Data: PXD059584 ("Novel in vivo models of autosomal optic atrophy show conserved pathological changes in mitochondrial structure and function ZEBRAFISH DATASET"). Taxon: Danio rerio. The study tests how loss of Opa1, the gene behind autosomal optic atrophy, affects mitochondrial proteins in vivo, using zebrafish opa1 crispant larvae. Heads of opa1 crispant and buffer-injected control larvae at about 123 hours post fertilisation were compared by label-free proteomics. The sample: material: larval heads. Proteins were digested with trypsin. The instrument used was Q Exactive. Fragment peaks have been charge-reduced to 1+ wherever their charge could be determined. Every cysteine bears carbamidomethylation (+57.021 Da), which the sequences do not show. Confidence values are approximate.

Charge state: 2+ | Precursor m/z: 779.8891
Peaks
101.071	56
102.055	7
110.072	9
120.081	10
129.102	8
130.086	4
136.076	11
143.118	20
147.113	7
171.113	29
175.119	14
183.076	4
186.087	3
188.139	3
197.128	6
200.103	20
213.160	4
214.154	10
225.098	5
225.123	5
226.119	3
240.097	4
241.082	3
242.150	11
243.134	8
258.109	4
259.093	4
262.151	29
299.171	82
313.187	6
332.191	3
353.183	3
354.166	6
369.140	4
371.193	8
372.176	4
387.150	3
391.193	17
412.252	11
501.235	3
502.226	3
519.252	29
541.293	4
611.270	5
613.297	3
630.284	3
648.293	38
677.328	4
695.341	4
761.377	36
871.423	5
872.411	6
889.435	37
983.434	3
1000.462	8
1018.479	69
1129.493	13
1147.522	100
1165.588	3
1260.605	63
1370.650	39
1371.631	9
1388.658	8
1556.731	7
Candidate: VAQLEEQLEQESR
Match confidence: 99%
PTMs: none; Elemental formula: C64H107N19O26; Error: +0.1 ppm; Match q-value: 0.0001; Source protein: Myosin-11a isoform X1 (myh11a, A0A8M9QFE6); Position in protein: 1830-1842; Protein's organism: Danio rerio
Assigned peaks: 175.12 y1; 262.15 y2; 391.19 y3; 519.25 y4; 648.29 y5; 761.38 y6; 889.44 y7; 1018.48 y8; 1147.52 y9; 1260.61 y10; 1388.66 y11; 171.11 b2; 299.17 b3; 412.25 b4; 541.29 b5; 502.23 y4-NH3; 630.28 y5-H2O; 871.42 y7-H2O; 872.41 y7-NH3; 1000.46 y8-H2O; 1370.65 y11-H2O; 1371.63 y11-NH3; 143.12 a2; 200.10 int AQ; 214.15 int QL-CO; 225.12 int LE-H2O; 240.10 int EQ-H2O; 241.08 int EE-H2O; 242.15 int QL; 243.13 int LE; 258.11 int EQ; 259.09 int EE; 313.19 int AQL; 353.18 int QLE-H2O; 354.17 int LEE-H2O; 369.14 int EEQ-H2O; 371.19 int QLE; 372.18 int LEE; 387.15 int EEQ; 101.07 immonium Q; 102.06 immonium E